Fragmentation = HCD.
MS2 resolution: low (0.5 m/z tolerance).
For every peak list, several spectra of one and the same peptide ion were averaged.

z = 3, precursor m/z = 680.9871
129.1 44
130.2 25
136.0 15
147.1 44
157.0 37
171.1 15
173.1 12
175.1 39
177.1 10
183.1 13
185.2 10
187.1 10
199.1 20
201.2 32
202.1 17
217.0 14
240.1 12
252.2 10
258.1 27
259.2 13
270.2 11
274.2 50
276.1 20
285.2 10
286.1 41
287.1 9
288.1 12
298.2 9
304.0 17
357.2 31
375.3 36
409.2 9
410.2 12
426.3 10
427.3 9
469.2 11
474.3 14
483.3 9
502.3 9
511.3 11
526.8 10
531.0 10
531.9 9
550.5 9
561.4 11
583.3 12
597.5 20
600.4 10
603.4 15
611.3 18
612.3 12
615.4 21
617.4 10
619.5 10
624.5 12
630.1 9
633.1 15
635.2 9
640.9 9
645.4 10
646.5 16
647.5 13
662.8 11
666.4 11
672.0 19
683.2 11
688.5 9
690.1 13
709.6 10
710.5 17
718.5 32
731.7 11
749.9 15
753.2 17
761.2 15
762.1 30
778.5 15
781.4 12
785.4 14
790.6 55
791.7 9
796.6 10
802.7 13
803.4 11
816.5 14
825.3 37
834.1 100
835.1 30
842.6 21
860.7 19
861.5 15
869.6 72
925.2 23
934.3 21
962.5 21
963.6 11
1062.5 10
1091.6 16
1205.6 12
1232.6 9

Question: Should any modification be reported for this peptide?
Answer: No modifications to list.

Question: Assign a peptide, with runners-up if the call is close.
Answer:
#1 SSEASGSGSSLEHDVHVVEK (very strong)

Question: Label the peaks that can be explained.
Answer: 129.1 (y1-H2O) | 147.1 (y1) | 157.0 (b2-H2O) | 175.1 (b2) | 258.1 (y2-H2O) | 276.1 (y2) | 286.1 (b3-H2O) | 304.0 (b3) | 357.2 (b4-H2O or y3-H2O) | 375.3 (y3) | 474.3 (y4) | 611.3 (y5) | 635.2 (a8) | 646.5 (y11++) | 666.4 (b14++) | 690.1 (y12++) | 710.5 (y6) | 718.5 (y13++) | 762.1 (y14++) | 790.6 (y15++) | 825.3 (y7) | 834.1 (y16++ or b17++) | 869.6 (y17++) | 962.5 (y8) | 963.6 (y8 M+1) | 1091.6 (y9)

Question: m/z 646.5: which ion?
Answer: You are looking at y11++ at m/z 646.5, which corresponds to the last 11 residues (SLEHDVHVVEK), charge 2+.